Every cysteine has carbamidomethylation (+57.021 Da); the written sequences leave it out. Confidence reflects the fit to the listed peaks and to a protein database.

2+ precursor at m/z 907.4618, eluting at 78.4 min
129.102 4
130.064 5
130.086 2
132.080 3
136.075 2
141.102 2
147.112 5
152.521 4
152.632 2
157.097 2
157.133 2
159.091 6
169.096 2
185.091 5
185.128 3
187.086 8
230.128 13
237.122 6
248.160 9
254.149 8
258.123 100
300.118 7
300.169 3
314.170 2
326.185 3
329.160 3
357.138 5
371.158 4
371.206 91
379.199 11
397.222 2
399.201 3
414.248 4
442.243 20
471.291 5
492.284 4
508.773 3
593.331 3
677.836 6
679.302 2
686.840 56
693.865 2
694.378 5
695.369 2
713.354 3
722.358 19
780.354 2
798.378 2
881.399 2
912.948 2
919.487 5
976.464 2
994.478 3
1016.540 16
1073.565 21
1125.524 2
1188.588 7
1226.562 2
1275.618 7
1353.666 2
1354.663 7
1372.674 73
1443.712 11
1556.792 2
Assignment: AWLAPSDGPPQTTIMTK
P(correct): 0.99
Modified residues: none
Elemental formula: C81H128N20O25S
Theoretical neutral mass: 1812.9080 Da
Precursor mass error: +0.6 ppm
Explained intensity: 86%
Neutral mass: 1812.909 Da
Identified fragments: 258.12 [b2]; 371.21 [b3]; 1372.67 [y13]; 686.84 [y13 2+]; 1073.57 [y10]; 442.24 [b4]; 722.36 [y14 2+]; 1016.54 [y9]; 230.13 [a2]; 1443.71 [y14]; 379.20 [y3]; 248.16 [y2]; 300.12 [internal PSD]; 1275.62 [y12]; 1188.59 [y11]; 1354.66 [y13-H2O]; 159.09 [imm. W]; 677.84 [y13-H2O 2+]; 147.11 [y1]; 919.49 [y8]; 694.38 [y6]; 357.14 [internal PSDG]; 185.09 [internal PS]; 414.25 [a4]; 129.10 [y1-H2O]; 492.28 [y4]; 508.77 [y9 2+]; 593.33 [y5]; 713.35 [y14-H2O 2+]; 185.13 [internal LA]; 300.17 [internal WL]; 1556.79 [y15]; 169.10 [internal AP]; 157.10 [internal PS-CO]; 157.13 [internal LA-CO]; 798.38 [b8]; 130.09 [y1-NH3]; 141.10 [internal AP-CO]

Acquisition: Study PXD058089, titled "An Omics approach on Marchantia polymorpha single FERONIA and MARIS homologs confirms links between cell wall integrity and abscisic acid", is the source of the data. Sampled organism(s): Marchantia polymorpha. The protein sample was treated with trypsin for digestion. These are HCD spectra acquired on Q Exactive Plus.